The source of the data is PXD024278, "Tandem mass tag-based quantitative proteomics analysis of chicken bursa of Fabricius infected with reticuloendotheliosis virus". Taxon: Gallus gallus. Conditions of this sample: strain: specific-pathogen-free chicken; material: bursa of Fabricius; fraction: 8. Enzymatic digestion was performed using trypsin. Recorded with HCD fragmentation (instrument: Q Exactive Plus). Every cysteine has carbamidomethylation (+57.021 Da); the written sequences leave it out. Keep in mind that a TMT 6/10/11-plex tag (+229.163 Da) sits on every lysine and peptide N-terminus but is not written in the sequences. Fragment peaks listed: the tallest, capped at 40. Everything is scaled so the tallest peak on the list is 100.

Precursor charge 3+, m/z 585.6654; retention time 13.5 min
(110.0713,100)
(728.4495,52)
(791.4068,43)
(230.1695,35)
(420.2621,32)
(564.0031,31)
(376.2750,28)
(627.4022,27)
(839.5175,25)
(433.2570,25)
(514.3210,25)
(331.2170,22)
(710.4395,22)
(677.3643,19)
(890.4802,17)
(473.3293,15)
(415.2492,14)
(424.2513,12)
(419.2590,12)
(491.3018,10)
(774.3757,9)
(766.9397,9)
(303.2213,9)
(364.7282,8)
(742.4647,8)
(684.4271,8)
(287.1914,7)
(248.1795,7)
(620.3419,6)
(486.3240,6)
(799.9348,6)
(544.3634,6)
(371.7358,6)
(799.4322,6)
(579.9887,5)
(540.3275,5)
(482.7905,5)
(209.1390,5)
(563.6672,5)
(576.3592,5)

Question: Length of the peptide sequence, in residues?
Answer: The peptide is 12 residues long.

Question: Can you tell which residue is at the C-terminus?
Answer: Lysine (K)

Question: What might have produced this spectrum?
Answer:
1. GQVITHVNGEDK (confidence 0.99)

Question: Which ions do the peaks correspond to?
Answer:
110.0713	imm H
230.1695	intact tag
287.1914	b1
376.2750	y1
415.2492	b2
424.2513	b6-H2O^2
433.2570	b6^2
482.7905	b7^2
486.3240	a3
491.3018	y2
514.3210	b3
579.9887	precursor-NH3^3
620.3419	y3
627.4022	b4
677.3643	y4
710.4395	b5-H2O
728.4495	b5
774.3757	y5-NH3
791.4068	y5
890.4802	y6

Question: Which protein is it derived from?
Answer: Succinate dehydrogenase [ubiquinone] flavoprotein subunit, mitochondrial (SDHA, Q9YHT1), residues 420 to 431.

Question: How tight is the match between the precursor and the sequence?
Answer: The theoretical m/z is 585.6649, which gives an error of +0.9 ppm.